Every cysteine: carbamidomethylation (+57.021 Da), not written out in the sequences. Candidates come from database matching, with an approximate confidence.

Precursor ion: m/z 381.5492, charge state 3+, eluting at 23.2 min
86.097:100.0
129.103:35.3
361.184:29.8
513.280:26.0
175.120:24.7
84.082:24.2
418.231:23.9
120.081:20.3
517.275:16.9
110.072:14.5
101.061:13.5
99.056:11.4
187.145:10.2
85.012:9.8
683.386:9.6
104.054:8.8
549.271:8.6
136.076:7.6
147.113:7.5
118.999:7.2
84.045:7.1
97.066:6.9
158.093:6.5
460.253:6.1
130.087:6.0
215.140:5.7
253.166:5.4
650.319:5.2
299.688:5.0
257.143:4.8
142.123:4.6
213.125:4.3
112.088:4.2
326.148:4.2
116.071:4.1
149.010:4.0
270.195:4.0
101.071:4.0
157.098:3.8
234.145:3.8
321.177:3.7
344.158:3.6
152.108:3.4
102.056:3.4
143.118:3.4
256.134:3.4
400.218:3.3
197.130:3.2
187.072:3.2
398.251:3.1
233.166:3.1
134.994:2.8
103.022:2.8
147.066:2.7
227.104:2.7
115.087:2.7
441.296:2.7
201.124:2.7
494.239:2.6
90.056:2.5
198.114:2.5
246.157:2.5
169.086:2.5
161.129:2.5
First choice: LRQDLGVGER
Conf.: 0.98
Elemental formula: C47H83N17O16
Mass error: +4.7 ppm
Backbone bonds with an ion: 7 of 9
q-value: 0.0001
Measured neutral mass: 1141.626 Da
Order not fixed by the main ion series: L1-R2, G8-E9
Fragment ions: 175.120 -> y1 +R; 361.184 -> y3 +GE; 460.253 -> y4 +V; 517.275 -> y5 +G; 270.195 -> b2 +LR; 398.251 -> b3 +Q; 513.280 -> b4 +D; 257.143 -> b4^2; 683.386 -> b6 +LG; 158.093 -> y1-NH3; 344.158 -> y3-NH3; 253.166 -> b2-NH3; 129.103 -> internal GV-CO; 157.098 -> internal GV; 187.072 -> internal GE; 84.045 -> Imm-E-H2O; 86.097 -> Imm-L/I; 101.071 -> Imm-Q; 102.056 -> Imm-E; 112.088 -> Imm-R-NH3
Probable co-eluting peptide: LTMPSSK, charge 2, m/z 382.21; its peaks: 147.113 -> y1; 215.140 -> b2; 234.145 -> y2; 321.177 -> y3; 418.231 -> y4; 549.271 -> y5; 650.319 -> y6

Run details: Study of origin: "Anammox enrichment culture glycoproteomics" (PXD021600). Species in the dataset: Candidatus Kuenenia stuttgartensis and Candidatus Brocadia sapporoensis. The sample: material: enrichment culture biomass. Digest: trypsin. The peptide ions were fragmented by HCD; the mass spectrometer was Q Exactive.